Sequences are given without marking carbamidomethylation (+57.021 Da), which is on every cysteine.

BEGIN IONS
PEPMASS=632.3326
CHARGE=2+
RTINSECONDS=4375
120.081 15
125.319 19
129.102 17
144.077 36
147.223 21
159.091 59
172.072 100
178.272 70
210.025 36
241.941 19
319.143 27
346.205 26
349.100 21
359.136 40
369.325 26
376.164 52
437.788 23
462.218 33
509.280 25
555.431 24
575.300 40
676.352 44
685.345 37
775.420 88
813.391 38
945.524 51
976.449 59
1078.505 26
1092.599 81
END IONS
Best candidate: [Carbamyl]-QFGIVTIGEEK (strong, 90%)
Molecular formula: C56H90N14O19
Calculated mass: 1262.6507 Da
Precursor mass error: -0.0 ppm
Share of listed intensity explained: 54%
Cleavages seen: 7 of 10
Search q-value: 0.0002
Taxon: Mus musculus
Matched peaks: b1+ 172.07 | y7+ 775.42 | y10+ 1092.60 | b3+ 376.16 | y9+ 945.52 | y6+ 676.35 | b3-NH3+ 359.14 | y5+ 575.30 | a1+ 144.08 | y4+ 462.22 | b2+ 319.14 | y1-H2O+ 129.10 | imm(F) 120.08

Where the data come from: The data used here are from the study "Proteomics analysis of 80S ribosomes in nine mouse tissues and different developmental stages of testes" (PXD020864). The sample was sourced from Mus musculus. Recorded for this sample: material: brain; time: adult; extract: 80S ribosome (monosome) proteins. The proteins were cleaved with trypsin. Acquisition: HCD on Orbitrap Fusion Lumos.